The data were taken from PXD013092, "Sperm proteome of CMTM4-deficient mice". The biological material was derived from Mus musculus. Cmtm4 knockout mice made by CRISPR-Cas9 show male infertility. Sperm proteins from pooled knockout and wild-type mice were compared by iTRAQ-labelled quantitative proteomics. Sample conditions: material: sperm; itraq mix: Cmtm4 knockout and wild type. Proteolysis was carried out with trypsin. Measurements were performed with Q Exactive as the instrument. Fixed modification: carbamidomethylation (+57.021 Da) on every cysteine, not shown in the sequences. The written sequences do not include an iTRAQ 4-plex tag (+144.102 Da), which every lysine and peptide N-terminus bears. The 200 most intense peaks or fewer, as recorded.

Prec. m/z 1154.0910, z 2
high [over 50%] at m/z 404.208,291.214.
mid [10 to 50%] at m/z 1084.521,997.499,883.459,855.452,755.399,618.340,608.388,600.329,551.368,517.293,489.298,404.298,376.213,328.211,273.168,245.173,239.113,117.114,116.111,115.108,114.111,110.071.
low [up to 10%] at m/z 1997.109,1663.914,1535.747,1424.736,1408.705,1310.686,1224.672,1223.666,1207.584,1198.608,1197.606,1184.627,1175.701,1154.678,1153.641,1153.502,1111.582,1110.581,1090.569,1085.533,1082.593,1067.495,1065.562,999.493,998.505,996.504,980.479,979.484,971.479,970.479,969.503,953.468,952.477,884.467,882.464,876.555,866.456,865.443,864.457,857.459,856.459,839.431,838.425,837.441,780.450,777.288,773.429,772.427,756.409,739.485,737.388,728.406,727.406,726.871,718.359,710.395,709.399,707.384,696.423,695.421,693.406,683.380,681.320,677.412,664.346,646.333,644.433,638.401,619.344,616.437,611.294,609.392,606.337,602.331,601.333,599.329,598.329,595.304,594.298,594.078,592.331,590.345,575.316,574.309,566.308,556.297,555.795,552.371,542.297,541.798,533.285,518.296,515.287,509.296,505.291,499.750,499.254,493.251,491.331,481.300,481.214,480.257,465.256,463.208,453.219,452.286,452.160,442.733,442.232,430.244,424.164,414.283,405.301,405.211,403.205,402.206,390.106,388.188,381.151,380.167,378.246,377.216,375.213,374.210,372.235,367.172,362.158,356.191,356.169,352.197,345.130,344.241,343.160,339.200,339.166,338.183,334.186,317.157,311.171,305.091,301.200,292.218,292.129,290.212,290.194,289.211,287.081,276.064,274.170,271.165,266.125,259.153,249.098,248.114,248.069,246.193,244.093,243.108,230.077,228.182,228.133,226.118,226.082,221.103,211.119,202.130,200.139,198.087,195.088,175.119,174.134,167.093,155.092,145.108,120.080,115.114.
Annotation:
291.214,y1+
404.298,y2+
551.368,y3+
608.388,y4+
695.421,y5+
855.452,y6+
970.479,y7+
1084.521,y8+
1197.606,y9+
1310.686,y10+
1424.736,y11+
202.130,b1+
273.168,b2+
404.208,b3+
517.293,b4+
618.340,b5+
755.399,b6+
883.459,b7+
997.499,b8+
1110.581,b9+
555.795,b9++
1223.666,b10+
726.871,b12++
677.412,y5-H2O+
837.441,y6-H2O+
838.425,y6-NH3+
1067.495,y8-NH3+
600.329,b5-H2O+
737.388,b6-H2O+
865.443,b7-H2O+
979.484,b8-H2O+
980.479,b8-NH3+
718.359,b12-NH3++
174.134,a1+
245.173,a2+
376.213,a3+
489.298,a4+
590.345,a5+
727.406,a6+
969.503,a8+
1082.593,a9+
200.139,int NI-CO
211.119,int TH-CO
221.103,int TH-H2O
228.133,int NI
230.077,int ND
239.113,int TH
243.108,int QN
248.069,int CS
266.125,int HQ
276.064,int DC
287.081,int CSG-H2O
292.129,int SGF
305.091,int CSG
334.186,int ITH-H2O
343.160,int IND
352.197,int ITH
356.191,int QNI
367.172,int THQ
380.167,int HQN
390.106,int NDC
405.211,int SGFI
452.160,int CSGF
480.257,int ITHQ
481.214,int THQN
493.251,int HQNI
110.071,immonium H
120.080,immonium F
145.108,tag ion
114.111,reporter
115.108,reporter
115.114,reporter
116.111,reporter
117.114,reporter
274.170,b2+ isotope
292.218,y1+ isotope
377.216,a3+ isotope
405.301,y2+ isotope
518.296,b4+ isotope
552.371,y3+ isotope
556.297,b9++ isotope
601.333,b5-H2O+ isotope
602.331,b5-H2O+ 2nd isotope
609.392,y4+ isotope
619.344,b5+ isotope
696.423,y5+ isotope
728.406,a6+ isotope
756.409,b6+ isotope
856.459,y6+ isotope
857.459,y6+ 2nd isotope
884.467,b7+ isotope
971.479,y7+ isotope
998.505,b8+ isotope
1085.533,y8+ isotope
1111.582,b9+ isotope
1198.608,y9+ isotope
1224.672,b10+ isotope
Ranked matches:
#1 GAMITHQNIINDCSGFIK: 99%
Calculated mass: 2306.1755 Da
Backbone bonds with an ion: 17 of 17